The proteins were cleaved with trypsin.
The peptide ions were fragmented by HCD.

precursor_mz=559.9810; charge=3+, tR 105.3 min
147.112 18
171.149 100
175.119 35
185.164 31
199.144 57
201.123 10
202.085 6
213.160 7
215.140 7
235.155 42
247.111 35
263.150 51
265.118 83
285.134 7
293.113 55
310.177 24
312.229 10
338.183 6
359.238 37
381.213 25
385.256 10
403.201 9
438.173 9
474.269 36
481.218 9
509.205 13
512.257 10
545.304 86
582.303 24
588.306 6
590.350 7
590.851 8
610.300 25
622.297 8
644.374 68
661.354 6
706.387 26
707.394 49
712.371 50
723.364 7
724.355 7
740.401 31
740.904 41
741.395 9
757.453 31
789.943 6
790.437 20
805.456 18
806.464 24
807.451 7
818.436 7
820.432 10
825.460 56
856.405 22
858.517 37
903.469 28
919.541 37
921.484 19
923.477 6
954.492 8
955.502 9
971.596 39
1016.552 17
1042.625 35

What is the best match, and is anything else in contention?
#1 VVGQDHALTIVADAIR: 99%

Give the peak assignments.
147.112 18 unassigned
171.149 100 a2
175.119 35 y1
185.164 31 internal IV-CO
199.144 57 b2
201.123 10 unassigned
202.085 6 unassigned
213.160 7 internal IV
215.140 7 internal LT
235.155 42 unassigned
247.111 35 unassigned
263.150 51 unassigned
265.118 83 unassigned
285.134 7 unassigned
293.113 55 unassigned
310.177 24 unassigned
312.229 10 unassigned
338.183 6 unassigned
359.238 37 y3
381.213 25 unassigned
385.256 10 unassigned
403.201 9 unassigned
438.173 9 internal GQDH
474.269 36 y4
481.218 9 unassigned
509.205 13 unassigned
512.257 10 unassigned
545.304 86 y5
582.303 24 unassigned
588.306 6 unassigned
590.350 7 y11 2+
590.851 8 y11 2+ isotope
610.300 25 unassigned
622.297 8 unassigned
644.374 68 y6
661.354 6 unassigned
706.387 26 unassigned
707.394 49 unassigned
712.371 50 unassigned
723.364 7 unassigned
724.355 7 unassigned
740.401 31 y14 2+
740.904 41 y14 2+ isotope
741.395 9 unassigned
757.453 31 y7
789.943 6 y15 2+
790.437 20 unassigned
805.456 18 unassigned
806.464 24 unassigned
807.451 7 unassigned
818.436 7 unassigned
820.432 10 b8
825.460 56 unassigned
856.405 22 unassigned
858.517 37 y8
903.469 28 b9-H2O
919.541 37 unassigned
921.484 19 b9
923.477 6 unassigned
954.492 8 unassigned
955.502 9 unassigned
971.596 39 y9
1016.552 17 b10-H2O
1042.625 35 y10

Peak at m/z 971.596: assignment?
At m/z 971.596: y9, corresponding to the last 9 residues (LTIVADAIR), charge 1+.